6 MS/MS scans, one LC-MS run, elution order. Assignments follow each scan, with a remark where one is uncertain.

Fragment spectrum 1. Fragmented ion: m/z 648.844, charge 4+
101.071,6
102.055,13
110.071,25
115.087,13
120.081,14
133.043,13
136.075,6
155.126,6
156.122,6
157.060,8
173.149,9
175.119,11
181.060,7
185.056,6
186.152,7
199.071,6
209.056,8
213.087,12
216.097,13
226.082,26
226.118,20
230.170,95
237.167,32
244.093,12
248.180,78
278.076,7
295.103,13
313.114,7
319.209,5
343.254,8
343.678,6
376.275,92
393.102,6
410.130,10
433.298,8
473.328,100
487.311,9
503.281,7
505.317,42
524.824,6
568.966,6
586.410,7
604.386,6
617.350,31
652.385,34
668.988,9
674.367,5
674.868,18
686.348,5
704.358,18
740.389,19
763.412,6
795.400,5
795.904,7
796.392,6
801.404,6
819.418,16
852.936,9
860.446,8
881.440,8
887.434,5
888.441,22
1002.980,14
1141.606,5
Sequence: [TMT6plex]-LC[Carbamidomethyl]NSPSPQMN[Deamidated]GK[TMT6plex]PC[Carbamidomethyl]EGK[TMT6plex]
P(correct): 0.80
Other contenders: [TMT6plex]-LC[Carbamidomethyl]NSPSPQMNGK[TMT6plex]PC[Carbamidomethyl]EGK[TMT6plex] picked at isotope +1 - 0.05
The 1 Da shift has two readings: isotope or deamidation.
Matched peaks (top candidate): 101.071 (imm(Q)); 102.055 (imm(E)); 133.043 (imm(C(cam))); 230.170 (whole tag); 343.254 (b1); 376.275 (y1); 433.298 (y2); 503.281 (b2); 568.966 (y11(3+)); 617.350 (y7(2+)); 674.868 (y8(2+)); 686.348 (b4-H2O); 704.358 (b4); 740.389 (y9(2+)); 795.400 (y10-H2O(2+)); 795.904 (y10-NH3(2+)); 801.404 (b5); 819.418 (y5); 852.936 (y11(2+)); 860.446 (a6); 888.441 (b6)

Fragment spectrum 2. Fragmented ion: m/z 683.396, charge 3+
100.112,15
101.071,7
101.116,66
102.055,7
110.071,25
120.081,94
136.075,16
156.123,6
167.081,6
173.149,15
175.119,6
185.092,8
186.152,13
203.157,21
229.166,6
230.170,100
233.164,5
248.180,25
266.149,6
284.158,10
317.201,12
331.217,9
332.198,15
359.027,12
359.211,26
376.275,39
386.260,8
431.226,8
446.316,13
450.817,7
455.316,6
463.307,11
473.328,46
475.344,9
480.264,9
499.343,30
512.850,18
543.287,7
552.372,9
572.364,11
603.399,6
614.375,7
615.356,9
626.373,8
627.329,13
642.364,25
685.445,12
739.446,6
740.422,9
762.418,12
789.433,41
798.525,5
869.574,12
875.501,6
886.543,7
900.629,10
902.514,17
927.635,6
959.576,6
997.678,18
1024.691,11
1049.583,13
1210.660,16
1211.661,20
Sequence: [TMT6plex]-ITQLLSGEQNEQVK[TMT6plex] picked at isotope +3
P(correct): 0.80
Matched peaks: 101.071 (imm(Q)); 102.055 (imm(E)); 230.170 (whole tag); 376.275 (y1); 475.344 (y2); 543.287 (y7-H2O(2+)); 572.364 (b3); 603.399 (y3); 685.445 (b4); 798.525 (b5)

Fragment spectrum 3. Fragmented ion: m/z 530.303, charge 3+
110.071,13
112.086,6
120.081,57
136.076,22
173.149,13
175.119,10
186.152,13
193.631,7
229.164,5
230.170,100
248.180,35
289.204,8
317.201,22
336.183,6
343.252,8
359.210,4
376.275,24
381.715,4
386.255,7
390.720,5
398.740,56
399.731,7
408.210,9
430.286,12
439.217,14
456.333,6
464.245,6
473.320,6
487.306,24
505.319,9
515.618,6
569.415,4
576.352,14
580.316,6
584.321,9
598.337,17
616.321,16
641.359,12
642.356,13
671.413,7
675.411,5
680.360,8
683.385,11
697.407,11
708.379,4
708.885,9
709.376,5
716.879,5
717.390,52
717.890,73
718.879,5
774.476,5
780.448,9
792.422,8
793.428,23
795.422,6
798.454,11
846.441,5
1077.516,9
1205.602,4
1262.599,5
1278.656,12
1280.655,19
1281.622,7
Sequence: [TMT6plex]-SLFTDVVAEK[TMT6plex] and a sodium ion in place of a proton (+21.982 Da), position not fixed by the fragments
P(correct): 0.90
Matched peaks: 120.081 (imm(F)); 230.170 (whole tag); 289.204 (a1); 317.201 (b1); 376.275 (y1); 398.740 (y5(2+)); 430.286 (b2); 580.316 (y8(2+)); 598.337 (y3); 697.407 (y4); 793.428 (b5)

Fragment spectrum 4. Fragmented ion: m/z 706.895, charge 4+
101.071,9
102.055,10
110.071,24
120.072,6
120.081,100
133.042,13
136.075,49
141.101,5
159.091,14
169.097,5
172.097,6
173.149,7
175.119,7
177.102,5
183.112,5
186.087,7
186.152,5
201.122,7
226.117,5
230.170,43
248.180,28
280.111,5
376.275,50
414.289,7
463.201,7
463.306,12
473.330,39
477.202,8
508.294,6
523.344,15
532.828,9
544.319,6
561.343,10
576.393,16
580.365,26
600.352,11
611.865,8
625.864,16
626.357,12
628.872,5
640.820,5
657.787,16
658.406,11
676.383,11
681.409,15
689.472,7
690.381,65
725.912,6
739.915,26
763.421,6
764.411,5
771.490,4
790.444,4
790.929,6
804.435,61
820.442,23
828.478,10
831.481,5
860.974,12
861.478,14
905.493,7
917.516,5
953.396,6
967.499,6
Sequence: [TMT6plex]-K[TMT6plex]QYSVGEEVEILC[Carbamidomethyl]FTGFK[TMT6plex] picked at isotope +3
P(correct): 0.99
Matched peaks: 101.071 (imm(Q)); 102.055 (imm(E)); 120.081 (imm(F)); 133.042 (imm(C(cam))); 136.075 (imm(Y)); 230.170 (whole tag); 376.275 (y1); 523.344 (y2); 532.828 (b5(2+)); 561.343 (b6(2+)); 580.365 (y3); 625.864 (b7(2+)); 681.409 (y4); 690.381 (b8(2+)); 739.915 (b9(2+)); 804.435 (b10(2+)); 828.478 (y5); 860.974 (b11(2+)); 861.478 (b11(2+) iso1); 917.516 (b12(2+))

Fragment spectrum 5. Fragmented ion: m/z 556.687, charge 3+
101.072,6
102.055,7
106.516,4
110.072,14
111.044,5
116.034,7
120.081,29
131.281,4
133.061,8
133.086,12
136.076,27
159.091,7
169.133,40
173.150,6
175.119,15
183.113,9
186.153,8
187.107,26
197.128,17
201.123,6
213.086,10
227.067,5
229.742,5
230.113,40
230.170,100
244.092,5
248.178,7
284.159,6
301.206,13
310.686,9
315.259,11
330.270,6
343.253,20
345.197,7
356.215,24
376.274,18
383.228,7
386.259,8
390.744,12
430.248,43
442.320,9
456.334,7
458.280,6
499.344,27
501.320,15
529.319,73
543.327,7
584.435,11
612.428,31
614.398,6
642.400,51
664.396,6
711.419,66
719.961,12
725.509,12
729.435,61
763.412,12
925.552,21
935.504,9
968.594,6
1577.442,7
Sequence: [TMT6plex]-IVGLIQDLK[TMT6plex]PN
P(correct): 0.99
Matched peaks: 101.072 (imm(Q)); 116.034 (y1-NH3); 133.061 (y1); 213.086 (y2-NH3); 230.113 (y2); 230.170 (whole tag); 315.259 (a1); 343.253 (b1); 442.320 (b2); 499.344 (b3); 584.435 (a4); 612.428 (b4); 719.961 (b9(2+)); 725.509 (b5); 968.594 (b7)

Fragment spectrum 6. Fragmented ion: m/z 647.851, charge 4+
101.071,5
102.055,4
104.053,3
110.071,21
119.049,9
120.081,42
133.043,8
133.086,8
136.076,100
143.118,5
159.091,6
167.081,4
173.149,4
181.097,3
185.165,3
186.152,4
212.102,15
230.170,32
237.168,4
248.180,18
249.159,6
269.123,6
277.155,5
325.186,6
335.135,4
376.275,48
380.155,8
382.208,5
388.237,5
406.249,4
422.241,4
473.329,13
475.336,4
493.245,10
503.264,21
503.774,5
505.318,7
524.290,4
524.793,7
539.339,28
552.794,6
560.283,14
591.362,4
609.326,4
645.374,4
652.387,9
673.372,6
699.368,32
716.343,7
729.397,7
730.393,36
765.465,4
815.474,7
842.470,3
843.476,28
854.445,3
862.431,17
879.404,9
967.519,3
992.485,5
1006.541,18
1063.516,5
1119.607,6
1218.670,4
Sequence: [TMT6plex]-SANGLGLYLVQGPNLYC[Carbamidomethyl]YK[TMT6plex]
P(correct): 0.75
Matched peaks: 101.071 (imm(Q)); 133.043 (imm(C(cam))); 136.076 (imm(Y)); 230.170 (whole tag); 269.123 (int. GPN); 325.186 (int. PNL); 376.275 (y1); 382.208 (int. VQGP); 388.237 (b2); 539.339 (y2); 699.368 (y3); 862.431 (y4)

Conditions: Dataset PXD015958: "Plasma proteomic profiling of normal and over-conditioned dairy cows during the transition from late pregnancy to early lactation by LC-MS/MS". The sample derives from Bos taurus. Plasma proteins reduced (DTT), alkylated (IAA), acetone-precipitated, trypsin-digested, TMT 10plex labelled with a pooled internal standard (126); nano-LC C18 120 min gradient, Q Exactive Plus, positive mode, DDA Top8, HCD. Sample details: strain: Holstein; material: blood plasma. Digestion was done with trypsin. For these measurements the instrument was Q Exactive Plus.